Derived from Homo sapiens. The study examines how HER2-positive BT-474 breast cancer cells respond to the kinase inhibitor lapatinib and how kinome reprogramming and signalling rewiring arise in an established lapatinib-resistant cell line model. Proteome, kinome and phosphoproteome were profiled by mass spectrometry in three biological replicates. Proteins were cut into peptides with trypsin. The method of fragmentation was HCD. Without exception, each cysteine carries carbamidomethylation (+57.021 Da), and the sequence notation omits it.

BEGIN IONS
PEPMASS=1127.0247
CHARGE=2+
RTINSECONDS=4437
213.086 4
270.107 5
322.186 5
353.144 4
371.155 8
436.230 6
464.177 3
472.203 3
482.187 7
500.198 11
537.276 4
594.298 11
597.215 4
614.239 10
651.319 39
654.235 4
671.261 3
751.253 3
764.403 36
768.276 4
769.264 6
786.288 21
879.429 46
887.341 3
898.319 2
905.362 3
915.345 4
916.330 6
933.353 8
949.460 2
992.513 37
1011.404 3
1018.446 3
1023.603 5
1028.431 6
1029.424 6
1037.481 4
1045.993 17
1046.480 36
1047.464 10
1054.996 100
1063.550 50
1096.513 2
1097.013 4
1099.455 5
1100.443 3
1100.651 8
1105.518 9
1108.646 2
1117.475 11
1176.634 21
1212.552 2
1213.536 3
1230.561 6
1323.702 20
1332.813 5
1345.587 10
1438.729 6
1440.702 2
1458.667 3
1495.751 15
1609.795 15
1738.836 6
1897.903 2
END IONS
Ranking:
1. (+43.01)-TPDGTENGDFLALDLGGTNFR (very high)
Mods: carbamylation on the N-terminus
Chemical formula: C96H145N27O36
Calculated monoisotopic mass: 2252.0346 Da
Precursor mass error: +0.1 ppm
Backbone bonds with an ion: 16 of 20
Organism: Homo sapiens
Observed mass: 2252.035 Da
What each peak is: PD internal = 213.09, PDG internal = 270.11, y2 = 322.19, PDGT internal = 371.16, y3 = 436.23, PDGTE internal = 500.20, y4 = 537.28, y5 = 594.30, PDGTEN internal = 614.24, y6 = 651.32, y7 = 764.40, y8 = 879.43, y9 = 992.51, y20-18^2+ = 1045.99, y20-17^2+ = 1046.48, y20^2+ = 1055.00, y10 = 1063.55, y11 = 1176.63, y12 = 1323.70, y13 = 1438.73, y14 = 1495.75, y15 = 1609.80, y16 = 1738.84